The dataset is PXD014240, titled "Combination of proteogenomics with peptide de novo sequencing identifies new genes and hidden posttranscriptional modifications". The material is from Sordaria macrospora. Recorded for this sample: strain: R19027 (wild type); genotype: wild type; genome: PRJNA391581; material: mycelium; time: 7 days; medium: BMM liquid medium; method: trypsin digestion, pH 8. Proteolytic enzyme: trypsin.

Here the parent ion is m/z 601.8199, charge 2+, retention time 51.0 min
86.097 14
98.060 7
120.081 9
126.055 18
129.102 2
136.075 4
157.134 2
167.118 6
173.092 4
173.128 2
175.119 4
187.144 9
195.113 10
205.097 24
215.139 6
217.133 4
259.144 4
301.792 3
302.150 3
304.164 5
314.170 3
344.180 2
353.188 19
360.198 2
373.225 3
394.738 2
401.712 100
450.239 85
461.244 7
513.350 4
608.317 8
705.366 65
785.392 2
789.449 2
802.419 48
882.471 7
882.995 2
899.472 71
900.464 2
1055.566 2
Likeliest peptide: FGVPPPFTGQR (confident, 99%)
Modified residues: none; Elemental formula: C57H83N15O14; Organism: Sordaria macrospora; Residues whose order the peaks leave open: none
Assignments: 175.119 is y1, 360.198 is y3, 461.244 is y4, 608.317 is y5, 705.366 is y6, 353.188 is y6^2, 802.419 is y7, 401.712 is y7^2, 899.472 is y8, 450.239 is y8^2, 1055.566 is y10, 205.097 is b2, 304.164 is b3, 900.464 is b9, 344.180 is y6-18^2, 785.392 is y7-17, 167.118 is internal-PP-28, 195.113 is internal-PP, 120.081 is immonium F